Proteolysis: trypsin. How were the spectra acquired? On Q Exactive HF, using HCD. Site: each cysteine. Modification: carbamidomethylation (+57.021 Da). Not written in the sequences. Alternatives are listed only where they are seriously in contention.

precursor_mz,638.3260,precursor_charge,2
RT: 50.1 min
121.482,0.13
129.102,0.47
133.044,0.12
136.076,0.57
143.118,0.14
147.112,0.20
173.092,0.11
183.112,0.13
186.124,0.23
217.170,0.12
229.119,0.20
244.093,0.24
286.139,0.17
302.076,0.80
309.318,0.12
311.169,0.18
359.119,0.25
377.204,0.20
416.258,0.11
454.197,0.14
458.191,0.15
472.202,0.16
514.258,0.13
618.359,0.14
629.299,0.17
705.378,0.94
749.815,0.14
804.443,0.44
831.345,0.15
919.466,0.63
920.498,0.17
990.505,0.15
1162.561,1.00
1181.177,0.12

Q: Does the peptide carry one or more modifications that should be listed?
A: Yes, the peptide is modified: deamidation on N2.

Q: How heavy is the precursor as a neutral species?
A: 1274.637 Da, the result of (m/z minus 1.00728) times 2.

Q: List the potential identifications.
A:
1. LN[Deamidated]GADVSLQTEK 99%

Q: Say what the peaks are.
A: 129.102 y1-H2O+, 147.112 y1+, 229.119 b2+, 244.093 internal N[Deamidated]GA, 286.139 b3+, 359.119 internal N[Deamidated]GAD, 377.204 y3+, 454.197 b5-H2O+, 472.202 b5+, 705.378 y6+, 804.443 y7+, 919.466 y8+, 990.505 y9+, 1162.561 y11+

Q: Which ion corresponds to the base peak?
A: mz=1162.561; ion=y11+; description=the last 11 residues (NGADVSLQTEK), charge 1+

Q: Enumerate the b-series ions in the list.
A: b2, b3 and b5.

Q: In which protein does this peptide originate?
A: D-3-phosphoglycerate dehydrogenase (BSQ49_11115, A0A3Q8CDC4, Liquorilactobacillus hordei), residues 111 to 122.

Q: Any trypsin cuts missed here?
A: No missed sites.